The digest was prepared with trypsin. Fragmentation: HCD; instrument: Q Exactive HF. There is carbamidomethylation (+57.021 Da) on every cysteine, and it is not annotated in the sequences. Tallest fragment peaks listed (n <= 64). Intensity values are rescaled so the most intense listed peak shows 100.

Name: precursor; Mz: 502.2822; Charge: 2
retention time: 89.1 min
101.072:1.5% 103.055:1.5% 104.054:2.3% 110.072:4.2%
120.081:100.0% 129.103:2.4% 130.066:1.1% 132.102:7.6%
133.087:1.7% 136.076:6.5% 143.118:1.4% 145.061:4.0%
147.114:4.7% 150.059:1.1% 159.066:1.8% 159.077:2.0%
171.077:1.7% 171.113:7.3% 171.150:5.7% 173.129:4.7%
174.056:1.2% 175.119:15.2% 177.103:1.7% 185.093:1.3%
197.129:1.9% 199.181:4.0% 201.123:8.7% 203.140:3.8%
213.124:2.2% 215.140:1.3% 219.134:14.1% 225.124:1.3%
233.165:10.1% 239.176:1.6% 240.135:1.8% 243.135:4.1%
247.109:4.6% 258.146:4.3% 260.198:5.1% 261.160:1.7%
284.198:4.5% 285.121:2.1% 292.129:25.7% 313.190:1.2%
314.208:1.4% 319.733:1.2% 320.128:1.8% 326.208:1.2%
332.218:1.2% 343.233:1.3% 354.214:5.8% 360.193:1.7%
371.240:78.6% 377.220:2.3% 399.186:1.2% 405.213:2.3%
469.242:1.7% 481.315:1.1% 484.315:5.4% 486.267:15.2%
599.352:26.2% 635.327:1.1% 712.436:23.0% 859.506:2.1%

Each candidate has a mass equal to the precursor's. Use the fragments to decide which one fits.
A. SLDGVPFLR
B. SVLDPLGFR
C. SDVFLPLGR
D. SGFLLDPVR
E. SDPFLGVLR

D = SGFLLDPVR.

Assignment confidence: high, 99%
Fragment matches: immonium F 120.08 | b2 145.06 | y1 175.12 | int. PV 197.13 | int. FL-CO 233.17 | int. FL 261.16 | b3 292.13 | y3-NH3 354.21 | y3 371.24 | a4 377.22 | b4 405.21 | y4-NH3 469.24 | y4 486.27 | y5 599.35 | y6 712.44 | y7 859.51